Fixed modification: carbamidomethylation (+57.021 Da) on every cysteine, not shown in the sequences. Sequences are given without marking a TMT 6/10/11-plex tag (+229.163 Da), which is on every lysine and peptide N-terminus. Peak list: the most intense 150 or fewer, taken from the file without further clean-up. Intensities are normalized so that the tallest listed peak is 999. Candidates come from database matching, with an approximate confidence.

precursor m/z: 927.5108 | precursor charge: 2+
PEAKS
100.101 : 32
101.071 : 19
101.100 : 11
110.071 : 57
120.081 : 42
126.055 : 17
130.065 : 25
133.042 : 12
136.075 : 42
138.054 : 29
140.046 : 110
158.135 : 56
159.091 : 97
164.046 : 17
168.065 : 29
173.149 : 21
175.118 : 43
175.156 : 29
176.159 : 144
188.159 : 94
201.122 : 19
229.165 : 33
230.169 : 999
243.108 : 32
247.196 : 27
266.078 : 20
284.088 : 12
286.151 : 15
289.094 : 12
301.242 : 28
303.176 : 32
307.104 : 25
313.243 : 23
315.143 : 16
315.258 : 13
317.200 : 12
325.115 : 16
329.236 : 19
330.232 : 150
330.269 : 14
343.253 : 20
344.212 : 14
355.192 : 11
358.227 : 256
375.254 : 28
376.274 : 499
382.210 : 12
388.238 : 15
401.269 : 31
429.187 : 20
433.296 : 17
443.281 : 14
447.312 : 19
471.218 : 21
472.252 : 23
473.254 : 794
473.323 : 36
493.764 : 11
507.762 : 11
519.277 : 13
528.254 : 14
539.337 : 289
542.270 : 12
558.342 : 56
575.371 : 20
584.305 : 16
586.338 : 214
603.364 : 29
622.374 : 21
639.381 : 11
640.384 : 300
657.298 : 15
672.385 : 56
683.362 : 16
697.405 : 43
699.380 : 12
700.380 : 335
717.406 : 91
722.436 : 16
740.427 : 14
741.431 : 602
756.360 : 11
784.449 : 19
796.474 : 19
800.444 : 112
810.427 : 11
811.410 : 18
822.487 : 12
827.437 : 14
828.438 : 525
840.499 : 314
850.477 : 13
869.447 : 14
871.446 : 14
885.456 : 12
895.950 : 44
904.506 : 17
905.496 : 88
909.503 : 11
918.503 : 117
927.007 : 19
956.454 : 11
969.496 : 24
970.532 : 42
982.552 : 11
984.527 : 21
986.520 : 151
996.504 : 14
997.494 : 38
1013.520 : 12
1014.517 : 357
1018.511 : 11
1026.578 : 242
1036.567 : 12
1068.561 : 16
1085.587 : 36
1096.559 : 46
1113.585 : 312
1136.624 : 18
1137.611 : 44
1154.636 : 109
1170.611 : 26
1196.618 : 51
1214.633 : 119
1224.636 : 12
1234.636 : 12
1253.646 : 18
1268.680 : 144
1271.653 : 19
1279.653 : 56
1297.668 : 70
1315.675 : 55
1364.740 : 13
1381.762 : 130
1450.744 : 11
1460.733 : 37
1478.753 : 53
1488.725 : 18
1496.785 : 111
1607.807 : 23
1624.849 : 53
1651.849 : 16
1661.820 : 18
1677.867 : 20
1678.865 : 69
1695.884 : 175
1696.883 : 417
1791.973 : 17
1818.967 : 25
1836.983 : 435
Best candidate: QDLNQWVTTYK
Conf.: 0.99
Modified residues: only the fixed ones
Formula: C79[13C]8H134N18[15N]2O24
Precursor mass error: -1.0 ppm
Intensity explained: 70%
Cleavages seen: 10 of 10
Precursor neutral mass: 1853.007 Da
Stretches of unproven order: none
Fragment annotation:
230.169	whole tag
473.254	b_2
741.431	y_4
828.438	b_5
376.274	y_1
1014.517	b_6
700.380	b_4
840.499	y_5
1113.585	b_7
640.384	y_3
539.337	y_2
358.227	b_1
1026.578	y_6
586.338	b_3
986.520	a_6
330.232	a_1
1268.680	y_8
1381.762	y_9
1214.633	b_8
918.503	precursor-18^2
800.444	a_5
1496.785	y_10
1154.636	y_7
159.091	Imm-W
1297.668	b_9-18
672.385	a_4
558.342	a_3
1315.675	b_9
1478.753	b_10
1196.618	b_8-18
1096.559	b_7-17
1137.611	y_7-17
136.075	Imm-Y
997.494	b_6-17
1460.733	b_10-18
1085.587	a_7
243.108	int(NQ)
622.374	y_3-18
471.218	int(DLNQ)
429.187	int(NQW)
101.071	Imm-Q
201.122	int(VT)
1136.624	y_7-18
811.410	b_5-17
315.143	int(QW)
286.151	int(WV)
996.504	b_6-18
528.254	int(NQWV)
1364.740	y_9-17
822.487	y_5-18
542.270	int(LNQW)
1450.744	a_10
810.427	b_5-18

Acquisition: Sample organism: Nematostella vectensis. Recorded for this sample: material: decellularized mesoglea (extracellular matrix). The peptides result from digestion with trypsin. The data come from Q Exactive.